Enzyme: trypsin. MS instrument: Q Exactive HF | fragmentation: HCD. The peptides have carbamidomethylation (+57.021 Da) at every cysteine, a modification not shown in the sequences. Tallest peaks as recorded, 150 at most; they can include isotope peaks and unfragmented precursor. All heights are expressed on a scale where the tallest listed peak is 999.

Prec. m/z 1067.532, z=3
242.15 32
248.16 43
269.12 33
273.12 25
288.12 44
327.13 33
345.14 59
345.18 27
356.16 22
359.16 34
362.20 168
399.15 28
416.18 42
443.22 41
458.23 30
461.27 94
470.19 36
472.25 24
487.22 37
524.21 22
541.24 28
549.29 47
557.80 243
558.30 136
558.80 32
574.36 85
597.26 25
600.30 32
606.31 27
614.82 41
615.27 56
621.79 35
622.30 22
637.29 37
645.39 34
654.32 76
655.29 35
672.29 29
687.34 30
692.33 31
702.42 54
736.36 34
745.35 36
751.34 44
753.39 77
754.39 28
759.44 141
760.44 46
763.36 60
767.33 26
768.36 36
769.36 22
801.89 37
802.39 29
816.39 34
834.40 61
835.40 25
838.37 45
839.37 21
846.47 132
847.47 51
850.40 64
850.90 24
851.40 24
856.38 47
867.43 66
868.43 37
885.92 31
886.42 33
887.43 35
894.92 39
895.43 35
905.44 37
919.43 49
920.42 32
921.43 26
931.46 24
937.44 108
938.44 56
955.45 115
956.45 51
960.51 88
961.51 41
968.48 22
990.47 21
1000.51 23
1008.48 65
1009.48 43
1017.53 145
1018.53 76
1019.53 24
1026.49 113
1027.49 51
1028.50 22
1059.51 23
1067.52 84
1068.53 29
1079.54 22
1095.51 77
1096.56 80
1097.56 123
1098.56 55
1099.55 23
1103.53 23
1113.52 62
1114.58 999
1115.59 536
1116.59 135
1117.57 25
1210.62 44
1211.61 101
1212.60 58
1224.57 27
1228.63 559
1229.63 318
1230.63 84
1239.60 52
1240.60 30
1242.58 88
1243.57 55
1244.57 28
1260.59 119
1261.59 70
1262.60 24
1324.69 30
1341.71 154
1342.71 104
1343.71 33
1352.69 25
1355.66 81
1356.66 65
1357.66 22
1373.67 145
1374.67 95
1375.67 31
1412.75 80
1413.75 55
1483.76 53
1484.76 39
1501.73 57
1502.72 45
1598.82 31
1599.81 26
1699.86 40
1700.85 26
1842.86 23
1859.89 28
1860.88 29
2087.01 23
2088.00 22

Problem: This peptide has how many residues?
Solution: Peptide length = 34 residues.

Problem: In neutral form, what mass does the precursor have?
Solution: 3199.574 Da, where the mass equals 3 times (m/z − 1.00728).

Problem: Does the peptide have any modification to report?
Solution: No.

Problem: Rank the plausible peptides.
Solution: GLSGQGDGPSVASFIQTDAAINPGNSGGALVNTK
Match confidence: secure
Also possible: none found

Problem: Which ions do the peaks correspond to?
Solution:
  1114.58 y12
  1228.63 y13
  1115.59 y12 isotope
  1229.63 y13 isotope
  557.80 y12++
  362.20 y3
  1341.71 y14
  1373.67 b15
  1017.53 y11
  759.44 y8
  558.30 y12++ isotope
  1116.59 y12 2nd isotope
  846.47 y9
  1097.56 y12-NH3
  1260.59 b14
  955.45 b11
  1026.49 b12
  937.44 b11-H2O
  1342.71 y14 isotope
  1211.61 y13-NH3
  1374.67 b15 isotope
  461.27 y4
  960.51 y10
  1242.58 b14-H2O
  574.36 y5
  1230.63 y13 2nd isotope
  1355.66 b15-H2O
  1412.75 y15
  1095.51 b13-H2O
  1018.53 y11 isotope
  1261.59 b14 isotope
  1008.48 b12-H2O
  1356.66 b15-H2O isotope
  1113.52 b13
  345.14 int. QTD
  1212.60 y13-NH3 isotope
  1501.73 b16
  615.27 b7
  938.44 b11-H2O isotope
  1243.57 b14-H2O isotope
  1098.56 y12-NH3 isotope
  1413.75 y15 isotope
  702.42 y7
  847.47 y9 isotope
  956.45 b11 isotope
  1027.49 b12 isotope
  549.29 y12-NH3++
  856.38 b10
  760.44 y8 isotope
  838.37 b10-H2O
  751.34 b9-H2O
  1210.62 y13-H2O
  288.12 int. TDA
  248.16 y2
  1009.48 b12-H2O isotope
  416.18 int. QTDA
  614.82 y13++
  961.51 y10 isotope
  443.22 b5
  1699.86 y18
  359.16 int. TDAA
  645.39 y6
  327.13 int. GDGP
  269.12 int. NPG
  1343.71 y14 2nd isotope
  558.80 y12++ 2nd isotope
  242.15 int. IQ
  1598.82 y17
  1375.67 b15 2nd isotope
  1324.69 y14-NH3
  458.23 int. IQTD
  672.29 b8
  1860.88 b20 isotope
  1859.89 b20
  1244.57 b14-H2O 2nd isotope
  606.31 y13-NH3++
  345.18 y3-NH3
  273.12 int. SGQ
  597.26 b7-H2O
  1262.60 b14 2nd isotope
  1019.53 y11 2nd isotope
  472.25 y10-NH3++
  1000.51 y11-NH3
  2087.01 b22
  356.16 int. PGNS
  2088.00 b22 isotope
  1357.66 b15-H2O 2nd isotope
  1079.54 y22-NH3++
  1028.50 b12 2nd isotope
  839.37 b10-H2O isotope